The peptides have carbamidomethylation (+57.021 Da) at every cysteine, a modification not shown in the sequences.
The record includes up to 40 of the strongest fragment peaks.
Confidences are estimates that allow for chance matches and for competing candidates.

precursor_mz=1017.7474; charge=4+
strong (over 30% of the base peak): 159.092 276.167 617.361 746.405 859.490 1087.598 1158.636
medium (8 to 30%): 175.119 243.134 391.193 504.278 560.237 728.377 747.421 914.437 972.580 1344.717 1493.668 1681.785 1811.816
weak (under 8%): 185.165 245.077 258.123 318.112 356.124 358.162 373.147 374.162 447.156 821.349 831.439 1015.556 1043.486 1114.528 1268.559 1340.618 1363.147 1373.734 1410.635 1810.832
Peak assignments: y1 (175.119), y2 (276.167), y3 (391.193), y4 (504.278), y5 (617.361), y6 (746.405), y7 (859.490), y8 (972.580), y9 (1087.598), y10 (1158.636), y11 (1344.717), b3 (318.112), b4 (447.156), b5 (560.237), b12 (1268.559), b14 (1410.635), b17 (1681.785), b18 (1810.832), b15-H2O (1493.668), internal EL (243.134), internal DE (245.077), internal AW (258.123), internal DEL (358.162), immonium W (159.092)
Rank 1: MADELINAGHTDAATVAEWKDGLNEAWADLLELIDTR [0.99]
Modifications: none; Formula: C177H275N47O61S; Theoretical neutral mass: 4066.9582 Da; Error: +0.6 ppm; Intensity explained: 82%; Bond coverage: 18 of 36; Measured neutral mass: 4066.960 Da; Order not fixed by the main ion series: M1-D3, I6-D12, T15-A17, W19-A26

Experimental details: Recorded for this sample: organism: Carassius carassius. The protease used was trypsin. Acquired on Q Exactive.